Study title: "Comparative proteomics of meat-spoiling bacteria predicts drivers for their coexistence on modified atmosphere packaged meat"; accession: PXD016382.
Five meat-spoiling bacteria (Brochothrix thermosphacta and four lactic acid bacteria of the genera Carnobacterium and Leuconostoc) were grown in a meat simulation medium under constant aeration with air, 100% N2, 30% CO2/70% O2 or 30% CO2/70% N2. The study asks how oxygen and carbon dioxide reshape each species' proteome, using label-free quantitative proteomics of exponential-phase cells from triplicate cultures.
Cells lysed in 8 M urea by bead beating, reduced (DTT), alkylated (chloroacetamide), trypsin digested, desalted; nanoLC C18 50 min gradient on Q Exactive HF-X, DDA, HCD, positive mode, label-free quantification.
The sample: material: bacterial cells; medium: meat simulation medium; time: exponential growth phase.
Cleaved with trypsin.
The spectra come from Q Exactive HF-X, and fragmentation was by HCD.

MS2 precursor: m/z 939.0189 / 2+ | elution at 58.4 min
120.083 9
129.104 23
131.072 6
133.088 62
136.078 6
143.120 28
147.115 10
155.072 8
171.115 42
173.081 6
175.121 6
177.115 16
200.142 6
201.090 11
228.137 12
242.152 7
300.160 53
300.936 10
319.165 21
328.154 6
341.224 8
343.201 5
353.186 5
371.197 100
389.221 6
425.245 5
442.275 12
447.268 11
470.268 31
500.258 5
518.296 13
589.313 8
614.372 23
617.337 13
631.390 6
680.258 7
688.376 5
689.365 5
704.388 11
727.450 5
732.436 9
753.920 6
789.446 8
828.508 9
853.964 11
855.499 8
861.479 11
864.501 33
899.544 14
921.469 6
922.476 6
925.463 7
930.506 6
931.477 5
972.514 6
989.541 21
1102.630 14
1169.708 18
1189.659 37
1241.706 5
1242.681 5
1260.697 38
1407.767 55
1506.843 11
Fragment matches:
- F immonium, 120.083
- y1-H2O, 129.104
- a2, 143.120
- y1, 147.115
- b2, 171.115
- int. AK, 200.142
- int. EA, 201.090
- int. IQ, 242.152
- b3, 300.160
- y3, 319.165
- a4, 343.201
- b4-H2O, 353.186
- b4, 371.197
- int. AVFA, 389.221
- a5, 442.275
- b5, 470.268
- y5, 518.296
- b6, 617.337
- y6, 631.390
- b7, 688.376
- y13++, 704.388
- y7, 732.436
- y14++, 753.920
- y15++, 789.446
- y16++, 853.964
- y8, 861.479
- p-NH3++, 930.506
- y9-NH3, 972.514
- y9, 989.541
- y10, 1102.630
- y11, 1189.659
- y12-H2O, 1242.681
- y12, 1260.697
- y13, 1407.767
- y14, 1506.843
Assignment: AVEAVFASIQETLAKGDK
Conf.: 0.99
Competing matches: none in contention
Monoisotopic mass: 1875.9942 Da
Precursor mass error: +15.5 ppm
Share of listed intensity explained: 67%
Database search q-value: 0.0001
Protein's organism: Brochothrix thermosphacta
Precursor neutral mass: 1876.023 Da